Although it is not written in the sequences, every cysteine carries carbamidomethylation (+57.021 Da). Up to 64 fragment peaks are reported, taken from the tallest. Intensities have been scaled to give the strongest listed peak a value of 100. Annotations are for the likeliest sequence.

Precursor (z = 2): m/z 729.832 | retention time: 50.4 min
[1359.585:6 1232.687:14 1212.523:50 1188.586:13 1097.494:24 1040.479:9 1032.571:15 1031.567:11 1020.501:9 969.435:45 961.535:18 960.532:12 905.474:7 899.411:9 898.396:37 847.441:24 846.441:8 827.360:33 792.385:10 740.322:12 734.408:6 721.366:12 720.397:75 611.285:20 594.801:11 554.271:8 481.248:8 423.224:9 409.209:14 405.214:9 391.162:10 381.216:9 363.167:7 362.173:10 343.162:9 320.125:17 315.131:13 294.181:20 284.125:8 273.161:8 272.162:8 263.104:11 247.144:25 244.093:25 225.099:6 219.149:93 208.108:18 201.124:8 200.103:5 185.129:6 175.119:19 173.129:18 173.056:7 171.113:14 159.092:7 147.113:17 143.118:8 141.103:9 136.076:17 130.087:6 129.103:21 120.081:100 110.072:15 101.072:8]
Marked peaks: y1 +K at 147.11, y2 +F at 294.18, y3 +E at 423.22, y5 +GM at 611.29, y6 +E at 740.32, y7 +S at 827.36, y8 +A at 898.40, y9 +A at 969.44, y10 +A at 1040.48, y11 +G at 1097.49, y12 +D at 1212.52, y13 +F at 1359.59, b2 +VF at 247.14, b3 +D at 362.17, y1-H2O at 129.10, y1-NH3 at 130.09, y3-H2O at 405.21, a2 at 219.15, internal DG at 173.06, internal GAA at 200.10, internal DGA at 244.09, internal FD at 263.10, internal DGAA at 315.13, internal FDG at 320.13, internal FDGA at 391.16, imm(F) at 120.08
Best match: VFDGAAASEGMEFK (very high, 99%)
Modifications: none | Matched intensity: 57% | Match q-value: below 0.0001 | Observed mass: 1457.649 Da | Residues the ladder does not order: G10-M11

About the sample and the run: The sample was obtained from Myxococcus xanthus DK 1622. The study asks how PilY1 and four minor pilins contribute to type IVa pilus extension in Myxococcus xanthus. Label-free proteomics was used on whole-cell extracts of cells grown on CTT agar and on pull-downs of tagged PilY1.3 or PilW3 against tagged GFP controls, to find interaction partners within the pilus machine. The proteins had been digested by trypsin. Acquisition was done on Q Exactive.